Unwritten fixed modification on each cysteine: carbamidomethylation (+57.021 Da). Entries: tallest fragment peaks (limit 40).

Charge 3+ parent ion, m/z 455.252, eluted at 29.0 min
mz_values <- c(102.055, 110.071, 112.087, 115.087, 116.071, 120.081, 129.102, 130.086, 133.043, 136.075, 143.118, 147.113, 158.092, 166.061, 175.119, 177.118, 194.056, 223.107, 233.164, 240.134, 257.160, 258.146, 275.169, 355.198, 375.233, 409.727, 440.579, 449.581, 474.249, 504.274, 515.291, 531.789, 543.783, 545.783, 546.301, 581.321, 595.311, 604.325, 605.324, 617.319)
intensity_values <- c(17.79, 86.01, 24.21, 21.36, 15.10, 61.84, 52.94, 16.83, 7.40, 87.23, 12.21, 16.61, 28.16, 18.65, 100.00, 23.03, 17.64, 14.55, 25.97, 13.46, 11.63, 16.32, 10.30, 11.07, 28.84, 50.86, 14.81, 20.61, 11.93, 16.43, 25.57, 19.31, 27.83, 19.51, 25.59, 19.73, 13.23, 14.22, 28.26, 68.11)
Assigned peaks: 175.119 = y1 +R | 375.233 = y3 +TV | 504.274 = y4 +E | 605.324 = y5 +T | 409.727 = y7++ +GR | 474.249 = y8++ +E | 546.301 = b4 | 545.783 = b9++ | 595.311 = b10++ +V | 158.092 = y1-NH3 | 257.160 = y2-NH3 | 543.783 = y9-NH3++ | 617.319 = y10-NH3++ | 233.164 = a2 | 449.581 = parent-NH3+++ | 102.055 = imm(E) | 112.087 = imm(R-NH3) | 120.081 = imm(F)
Sequence: LFREGRTETVR (very likely)
Elemental formula: C58H98N20O18 | Explained intensity: 52% | Cleavages seen: 7 of 10 | Precursor neutral mass: 1362.734 Da

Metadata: The biological source of the sample is Homo sapiens. Sample details: material: colon tissue; method: LC-MS/MS, Q Exactive HF. The sample was digested using trypsin. Tandem mass spectra were obtained by HCD.